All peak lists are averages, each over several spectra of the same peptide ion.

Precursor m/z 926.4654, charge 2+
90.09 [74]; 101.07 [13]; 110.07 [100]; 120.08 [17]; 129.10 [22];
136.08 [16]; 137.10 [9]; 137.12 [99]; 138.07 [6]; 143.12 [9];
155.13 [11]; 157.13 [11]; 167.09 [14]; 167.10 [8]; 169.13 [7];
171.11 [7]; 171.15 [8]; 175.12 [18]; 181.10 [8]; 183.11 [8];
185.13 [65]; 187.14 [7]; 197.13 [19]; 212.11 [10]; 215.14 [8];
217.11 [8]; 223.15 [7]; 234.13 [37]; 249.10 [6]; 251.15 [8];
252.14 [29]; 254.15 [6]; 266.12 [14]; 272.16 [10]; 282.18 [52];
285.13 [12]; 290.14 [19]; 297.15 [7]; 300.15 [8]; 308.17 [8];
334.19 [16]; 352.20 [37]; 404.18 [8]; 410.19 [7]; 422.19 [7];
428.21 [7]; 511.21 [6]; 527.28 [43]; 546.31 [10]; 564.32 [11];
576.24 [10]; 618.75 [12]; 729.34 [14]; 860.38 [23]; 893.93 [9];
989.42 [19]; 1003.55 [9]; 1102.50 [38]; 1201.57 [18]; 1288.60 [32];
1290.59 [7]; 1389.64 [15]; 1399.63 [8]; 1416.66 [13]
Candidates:
  LADK(+8.01)QSVLEMSDVNER(+10.01), probability 0.99
Chemical formula: C63[13C]12H128N16[15N]6O29S; Monoisotopic mass: 1850.9163 Da; Bond coverage: 11 of 15; Residues the ladder does not order: L1-A2, S11-D12, N14-R16
Fragment assignments:
90.09 [74] unassigned; 101.07 [13] imm Q; 110.07 [100] unassigned; 120.08 [17] unassigned; 129.10 [22] unassigned;
136.08 [16] unassigned; 137.10 [9] unassigned; 137.12 [99] unassigned; 138.07 [6] unassigned; 143.12 [9] unassigned;
155.13 [11] unassigned; 157.13 [11] a(2); 167.09 [14] unassigned; 167.10 [8] unassigned; 169.13 [7] unassigned;
171.11 [7] unassigned; 171.15 [8] unassigned; 175.12 [18] unassigned; 181.10 [8] unassigned; 183.11 [8] unassigned;
185.13 [65] b(2); 187.14 [7] unassigned; 197.13 [19] unassigned; 212.11 [10] unassigned; 215.14 [8] unassigned;
217.11 [8] unassigned; 223.15 [7] unassigned; 234.13 [37] unassigned; 249.10 [6] unassigned; 251.15 [8] unassigned;
252.14 [29] unassigned; 254.15 [6] unassigned; 266.12 [14] unassigned; 272.16 [10] a(3); 282.18 [52] unassigned;
285.13 [12] unassigned; 290.14 [19] unassigned; 297.15 [7] unassigned; 300.15 [8] b(3); 308.17 [8] unassigned;
334.19 [16] unassigned; 352.20 [37] unassigned; 404.18 [8] unassigned; 410.19 [7] unassigned; 422.19 [7] unassigned;
428.21 [7] y(3); 511.21 [6] unassigned; 527.28 [43] y(4); 546.31 [10] b(5)-H2O; 564.32 [11] b(5);
576.24 [10] unassigned; 618.75 [12] unassigned; 729.34 [14] y(6); 860.38 [23] y(7); 893.93 [9] unassigned;
989.42 [19] y(8); 1003.55 [9] unassigned; 1102.50 [38] y(9); 1201.57 [18] y(10); 1288.60 [32] y(11);
1290.59 [7] unassigned; 1389.64 [15] unassigned; 1399.63 [8] y(12)-NH3; 1416.66 [13] y(12)

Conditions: Source organism: Escherichia coli. Fragmentation mode: HCD.